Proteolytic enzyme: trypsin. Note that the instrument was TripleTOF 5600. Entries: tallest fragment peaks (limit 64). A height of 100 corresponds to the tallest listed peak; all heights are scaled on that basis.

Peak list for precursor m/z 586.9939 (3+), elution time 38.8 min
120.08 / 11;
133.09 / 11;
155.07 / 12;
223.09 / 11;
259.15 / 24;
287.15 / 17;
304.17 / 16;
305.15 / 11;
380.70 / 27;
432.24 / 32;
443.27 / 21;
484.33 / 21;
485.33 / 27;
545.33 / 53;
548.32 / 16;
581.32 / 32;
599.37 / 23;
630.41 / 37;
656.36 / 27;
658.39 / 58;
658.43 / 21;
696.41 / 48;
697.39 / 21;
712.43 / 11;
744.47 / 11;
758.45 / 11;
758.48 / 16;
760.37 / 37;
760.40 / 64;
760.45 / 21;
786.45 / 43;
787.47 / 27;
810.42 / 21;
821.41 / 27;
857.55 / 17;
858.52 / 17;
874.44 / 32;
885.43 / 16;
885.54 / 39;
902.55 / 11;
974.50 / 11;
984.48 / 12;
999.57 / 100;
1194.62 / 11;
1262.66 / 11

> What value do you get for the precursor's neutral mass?
1757.960 Da, which is the difference m/z − 1.00728 multiplied by 3.

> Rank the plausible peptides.
FRQLIQVNPDILM[+15.9949]R [0.99]

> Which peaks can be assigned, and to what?
999.57 → b8
760.40 → y6
545.33 → b4
432.24 → b3
581.32 → p-NH3+++
874.44 → y7
380.70 → y6++
443.27 → b7++
287.15 → b2-NH3
548.32 → y4
120.08 → imm F
1194.62 → b10-NH3